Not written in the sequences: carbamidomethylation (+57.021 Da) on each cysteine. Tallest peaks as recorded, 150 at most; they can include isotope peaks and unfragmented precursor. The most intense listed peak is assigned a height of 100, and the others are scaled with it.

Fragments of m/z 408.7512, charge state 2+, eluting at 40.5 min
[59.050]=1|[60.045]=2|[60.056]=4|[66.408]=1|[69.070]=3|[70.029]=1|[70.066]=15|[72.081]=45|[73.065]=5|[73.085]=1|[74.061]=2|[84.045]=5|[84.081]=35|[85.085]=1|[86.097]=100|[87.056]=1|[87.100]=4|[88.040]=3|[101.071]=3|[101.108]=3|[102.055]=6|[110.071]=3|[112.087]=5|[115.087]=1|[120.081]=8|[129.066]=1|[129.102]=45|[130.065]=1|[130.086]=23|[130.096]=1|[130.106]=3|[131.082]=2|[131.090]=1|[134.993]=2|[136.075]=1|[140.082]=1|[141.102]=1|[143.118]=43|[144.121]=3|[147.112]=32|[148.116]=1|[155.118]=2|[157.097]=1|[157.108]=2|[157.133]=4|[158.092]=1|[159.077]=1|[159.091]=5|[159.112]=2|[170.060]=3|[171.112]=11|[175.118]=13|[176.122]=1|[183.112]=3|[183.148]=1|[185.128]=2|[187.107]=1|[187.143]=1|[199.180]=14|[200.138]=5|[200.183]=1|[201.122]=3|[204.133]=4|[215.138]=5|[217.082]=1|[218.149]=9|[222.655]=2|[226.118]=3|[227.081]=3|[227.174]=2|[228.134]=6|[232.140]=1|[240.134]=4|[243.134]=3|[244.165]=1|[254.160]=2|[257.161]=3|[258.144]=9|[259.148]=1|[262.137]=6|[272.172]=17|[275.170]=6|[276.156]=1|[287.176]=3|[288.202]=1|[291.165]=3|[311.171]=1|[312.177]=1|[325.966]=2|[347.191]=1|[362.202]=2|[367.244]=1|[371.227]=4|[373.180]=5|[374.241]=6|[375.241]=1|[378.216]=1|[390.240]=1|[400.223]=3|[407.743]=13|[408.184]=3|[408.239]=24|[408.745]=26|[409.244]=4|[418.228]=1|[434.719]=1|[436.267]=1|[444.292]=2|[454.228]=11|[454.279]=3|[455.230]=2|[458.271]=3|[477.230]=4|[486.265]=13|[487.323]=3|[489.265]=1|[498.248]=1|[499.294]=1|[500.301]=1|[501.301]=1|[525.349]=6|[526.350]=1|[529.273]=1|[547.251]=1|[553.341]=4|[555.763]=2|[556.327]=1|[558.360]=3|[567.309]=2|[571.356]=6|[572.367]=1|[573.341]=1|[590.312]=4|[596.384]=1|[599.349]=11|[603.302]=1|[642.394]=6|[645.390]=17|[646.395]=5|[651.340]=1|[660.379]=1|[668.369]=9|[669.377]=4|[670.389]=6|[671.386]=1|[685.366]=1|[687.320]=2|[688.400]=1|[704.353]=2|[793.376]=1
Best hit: KAKAAEAK (80%)
Annotated peaks:
mz,ion
147.112,y1
218.149,y2
347.191,y3
418.228,y4
489.265,y5
688.400,y7
200.138,b2
599.349,b6
670.389,b7
129.102,y1-H2O
130.086,y1-NH3
201.122,y2-NH3
183.112,b2-NH3
101.108,a1
571.356,a6
642.394,a7
84.045,E-H2O immonium
84.081,K-NH3 immonium
102.055,E immonium
85.085,K-NH3 immonium 13C
148.116,y1 13C

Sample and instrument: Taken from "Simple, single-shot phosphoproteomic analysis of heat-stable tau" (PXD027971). The study's record names Macaca mulatta and Rattus norvegicus. Digestion enzyme: trypsin. Acquired on Q Exactive.